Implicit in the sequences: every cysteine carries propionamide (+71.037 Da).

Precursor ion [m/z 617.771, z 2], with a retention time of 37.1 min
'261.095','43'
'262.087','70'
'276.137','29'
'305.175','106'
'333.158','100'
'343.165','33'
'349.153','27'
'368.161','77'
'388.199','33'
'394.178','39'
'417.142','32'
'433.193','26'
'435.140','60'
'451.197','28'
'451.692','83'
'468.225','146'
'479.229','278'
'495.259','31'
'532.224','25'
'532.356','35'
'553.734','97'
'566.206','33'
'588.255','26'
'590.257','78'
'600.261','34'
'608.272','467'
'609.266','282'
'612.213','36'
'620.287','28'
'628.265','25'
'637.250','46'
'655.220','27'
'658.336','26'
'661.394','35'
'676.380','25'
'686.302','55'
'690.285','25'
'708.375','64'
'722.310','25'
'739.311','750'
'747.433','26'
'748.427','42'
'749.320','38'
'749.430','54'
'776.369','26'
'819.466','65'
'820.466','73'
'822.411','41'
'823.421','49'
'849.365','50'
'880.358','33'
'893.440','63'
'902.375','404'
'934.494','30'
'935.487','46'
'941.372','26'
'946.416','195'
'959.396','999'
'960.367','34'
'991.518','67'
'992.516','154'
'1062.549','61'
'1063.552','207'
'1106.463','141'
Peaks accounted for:
ion	m/z
y8	959.396
y6	739.311
y5	608.272
y7	902.375
y4	479.229
y9	1106.463
b4	333.158
y9 2+	553.734
y7 2+	451.692
y5-H2O	590.257
int(FGY)	368.161
int(CS)	262.087
int(MEC)	435.140
b3	276.137
Assignment: GAFGYMECSAK (99%)
Modified residues: only the fixed ones
Molecular formula: C53H79N13O17S2
Backbone bonds with an ion: 6 of 10
Protein: Transforming protein RhoA (RHOA, P61586)
Species: Homo sapiens
Cleavage: one end was not made by the enzyme
Order not shown by the fragments: G1-A2, C8-K11

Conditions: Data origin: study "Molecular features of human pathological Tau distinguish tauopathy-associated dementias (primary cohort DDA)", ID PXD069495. Sample organism: Homo sapiens. Conditions of this sample: material: cerebral cortex; clinical group: Alzheimer disease; extract: sarkosyl-insoluble fraction. Proteins were digested with trypsin. The instrument used was timsTOF Pro.